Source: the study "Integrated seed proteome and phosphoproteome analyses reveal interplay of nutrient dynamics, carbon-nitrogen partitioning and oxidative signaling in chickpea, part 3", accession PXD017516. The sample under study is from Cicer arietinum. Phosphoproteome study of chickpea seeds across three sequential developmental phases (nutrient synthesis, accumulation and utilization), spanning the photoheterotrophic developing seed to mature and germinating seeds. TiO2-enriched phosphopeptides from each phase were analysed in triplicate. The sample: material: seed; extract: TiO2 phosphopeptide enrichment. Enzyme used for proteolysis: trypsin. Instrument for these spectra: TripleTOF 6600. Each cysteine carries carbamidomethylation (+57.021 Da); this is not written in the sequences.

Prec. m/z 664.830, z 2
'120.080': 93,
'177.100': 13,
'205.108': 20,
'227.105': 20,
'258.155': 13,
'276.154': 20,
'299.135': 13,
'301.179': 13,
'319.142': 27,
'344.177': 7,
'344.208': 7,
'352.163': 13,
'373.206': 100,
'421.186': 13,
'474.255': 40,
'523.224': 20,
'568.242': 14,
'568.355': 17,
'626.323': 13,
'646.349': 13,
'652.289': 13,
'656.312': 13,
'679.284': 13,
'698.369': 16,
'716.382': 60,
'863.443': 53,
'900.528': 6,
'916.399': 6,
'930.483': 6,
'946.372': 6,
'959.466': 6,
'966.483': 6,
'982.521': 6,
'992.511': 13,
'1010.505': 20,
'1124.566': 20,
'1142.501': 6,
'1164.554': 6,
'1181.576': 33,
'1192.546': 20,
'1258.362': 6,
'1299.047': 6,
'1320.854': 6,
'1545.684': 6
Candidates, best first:
1. FGNFFEITPEK (0.99)
Modifications: none; Theoretical neutral mass: 1327.6449 Da; Matched intensity: 64%; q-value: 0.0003; Order not shown by the fragments: E6-I7, E10-K11
Interpreted peaks: 120.080 -> immonium F | 177.100 -> a2 | 276.154 -> y2 | 319.142 -> b3 | 344.177 -> int. EIT | 373.206 -> y3 | 474.255 -> y4 | 656.312 -> prec-NH3(2+) | 698.369 -> y6-H2O | 716.382 -> y6 | 863.443 -> y7 | 992.511 -> y8-H2O | 1010.505 -> y8 | 1124.566 -> y9 | 1164.554 -> b10-H2O | 1181.576 -> y10